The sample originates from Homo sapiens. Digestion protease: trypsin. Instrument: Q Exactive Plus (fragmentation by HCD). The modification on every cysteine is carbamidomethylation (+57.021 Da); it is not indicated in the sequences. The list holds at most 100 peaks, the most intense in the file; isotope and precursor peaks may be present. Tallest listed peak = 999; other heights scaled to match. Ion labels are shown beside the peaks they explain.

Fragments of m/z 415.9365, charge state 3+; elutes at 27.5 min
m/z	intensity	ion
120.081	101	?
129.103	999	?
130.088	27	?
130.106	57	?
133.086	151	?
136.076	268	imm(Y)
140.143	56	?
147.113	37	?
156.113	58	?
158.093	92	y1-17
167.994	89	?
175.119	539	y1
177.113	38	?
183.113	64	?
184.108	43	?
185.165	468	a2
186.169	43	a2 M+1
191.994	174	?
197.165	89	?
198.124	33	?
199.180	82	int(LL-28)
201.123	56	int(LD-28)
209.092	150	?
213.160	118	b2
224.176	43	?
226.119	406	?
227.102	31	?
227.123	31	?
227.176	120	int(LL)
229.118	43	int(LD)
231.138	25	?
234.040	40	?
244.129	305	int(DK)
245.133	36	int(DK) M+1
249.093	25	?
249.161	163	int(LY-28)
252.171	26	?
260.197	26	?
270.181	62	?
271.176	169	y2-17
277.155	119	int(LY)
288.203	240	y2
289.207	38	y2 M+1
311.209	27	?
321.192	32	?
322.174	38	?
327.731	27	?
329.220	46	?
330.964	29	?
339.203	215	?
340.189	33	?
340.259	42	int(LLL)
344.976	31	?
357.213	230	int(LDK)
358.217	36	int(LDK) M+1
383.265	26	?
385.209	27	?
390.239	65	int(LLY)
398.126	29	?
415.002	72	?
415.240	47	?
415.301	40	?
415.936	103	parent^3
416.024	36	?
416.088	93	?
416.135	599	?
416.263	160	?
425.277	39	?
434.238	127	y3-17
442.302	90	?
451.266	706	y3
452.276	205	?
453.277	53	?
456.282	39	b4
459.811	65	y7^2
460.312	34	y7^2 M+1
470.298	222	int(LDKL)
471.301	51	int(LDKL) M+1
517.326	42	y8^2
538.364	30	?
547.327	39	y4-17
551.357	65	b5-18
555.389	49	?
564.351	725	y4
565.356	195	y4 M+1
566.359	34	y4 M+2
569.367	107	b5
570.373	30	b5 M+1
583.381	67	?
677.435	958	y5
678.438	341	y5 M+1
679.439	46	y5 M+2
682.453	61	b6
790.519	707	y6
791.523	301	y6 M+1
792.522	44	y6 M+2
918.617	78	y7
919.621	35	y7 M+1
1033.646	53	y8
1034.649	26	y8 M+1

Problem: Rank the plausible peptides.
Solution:
1. VLDKLLLYLR: confident